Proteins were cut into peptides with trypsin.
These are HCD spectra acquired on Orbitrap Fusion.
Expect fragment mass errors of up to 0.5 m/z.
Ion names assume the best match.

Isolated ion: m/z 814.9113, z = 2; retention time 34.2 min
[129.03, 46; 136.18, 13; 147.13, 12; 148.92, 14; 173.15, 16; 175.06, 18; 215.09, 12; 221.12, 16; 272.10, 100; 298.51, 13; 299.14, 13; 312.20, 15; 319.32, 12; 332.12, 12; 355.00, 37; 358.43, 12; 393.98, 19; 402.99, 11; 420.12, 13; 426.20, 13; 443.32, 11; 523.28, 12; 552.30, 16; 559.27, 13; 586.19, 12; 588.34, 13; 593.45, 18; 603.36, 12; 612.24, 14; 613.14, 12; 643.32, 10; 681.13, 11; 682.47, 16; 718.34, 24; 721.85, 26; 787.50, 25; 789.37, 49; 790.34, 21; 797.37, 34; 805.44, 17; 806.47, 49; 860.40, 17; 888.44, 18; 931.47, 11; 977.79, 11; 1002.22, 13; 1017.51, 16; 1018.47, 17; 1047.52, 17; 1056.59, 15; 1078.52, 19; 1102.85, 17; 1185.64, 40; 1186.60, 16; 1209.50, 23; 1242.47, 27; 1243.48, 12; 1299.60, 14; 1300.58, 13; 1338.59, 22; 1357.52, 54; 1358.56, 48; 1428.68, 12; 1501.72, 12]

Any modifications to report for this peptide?
Nope.

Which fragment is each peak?
147.13 -> y1 +K, 420.12 -> y4 +TGD, 718.34 -> y7 +GLQ, 789.37 -> y8 +A, 888.44 -> y9 +V, 1017.51 -> y10 +E, 1185.64 -> y12 +PA, 593.45 -> y12(2+), 1242.47 -> y13 +G, 1299.60 -> y14 +G, 1428.68 -> y15 +E, 612.24 -> b7, 1209.50 -> b13, 129.03 -> y1-18, 643.32 -> y6-18, 312.20 -> b3-18, 426.20 -> b5-18, 523.28 -> b6-18, 173.15 -> a2, 790.34 -> y8 isotope, 1186.60 -> y12 isotope, 1243.48 -> y13 isotope, 1300.58 -> y14 isotope

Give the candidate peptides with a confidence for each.
VTEGGPAEVAGLQTGDK
How sure: 0.99
Runners-up: none in contention

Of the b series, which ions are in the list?
b7 and b13.

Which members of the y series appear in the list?
y1, y4, y7, y8, y9, y10, y12, y13, y14 and y15.

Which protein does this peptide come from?
Tax1-binding protein 3 (tax1bp3.S, Q6DKL6), residues 60 to 76.

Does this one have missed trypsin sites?
None present.